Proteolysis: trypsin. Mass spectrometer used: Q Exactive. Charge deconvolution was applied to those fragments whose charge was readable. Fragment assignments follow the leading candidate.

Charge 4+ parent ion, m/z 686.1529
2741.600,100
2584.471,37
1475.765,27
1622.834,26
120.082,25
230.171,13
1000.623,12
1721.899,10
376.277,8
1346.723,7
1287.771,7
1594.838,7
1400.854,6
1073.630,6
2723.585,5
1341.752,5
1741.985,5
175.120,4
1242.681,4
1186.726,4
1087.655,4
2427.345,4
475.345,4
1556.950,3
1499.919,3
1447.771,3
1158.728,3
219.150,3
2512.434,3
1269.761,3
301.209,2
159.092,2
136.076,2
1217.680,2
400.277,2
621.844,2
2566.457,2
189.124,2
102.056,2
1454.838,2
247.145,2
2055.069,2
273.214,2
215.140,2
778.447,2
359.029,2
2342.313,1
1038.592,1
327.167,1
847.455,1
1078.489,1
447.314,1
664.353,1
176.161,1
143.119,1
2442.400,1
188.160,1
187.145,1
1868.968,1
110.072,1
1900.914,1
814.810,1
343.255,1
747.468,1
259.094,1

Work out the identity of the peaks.
120.082 = immonium F; 175.120 = y1; 230.171 = tag ion; 273.214 = a1; 301.209 = b1; 400.277 = b2; 621.844 = y10^2; 747.468 = y5; 778.447 = y13^2; 1000.623 = b6; 1038.592 = y8; 1087.655 = b7; 1158.728 = a8; 1186.726 = b8; 1242.681 = y10; 1269.761 = b9-H2O; 1287.771 = b9; 1341.752 = y11; 1400.854 = b10; 1454.838 = y12; 1499.919 = b11; 1556.950 = b12; 1741.985 = y15; 2342.313 = y19; 2741.600 = precursor

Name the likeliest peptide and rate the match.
{"(+229.16)-AVAK(+229.16)GDSVTLVGFGSFSAGK(+229.16)R": "confident"}

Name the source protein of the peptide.
DNA-binding protein HU family (hupB3, Q0K1U9), residues 35 to 55.

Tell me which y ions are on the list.
y1, y5, y8, y10, y11, y12, y13, y15 and y19.

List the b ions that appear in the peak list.
b1, b2, b6, b7, b8, b9, b10, b11 and b12.

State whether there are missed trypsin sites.
Yes; the enzyme missed 2, after K4 and K20.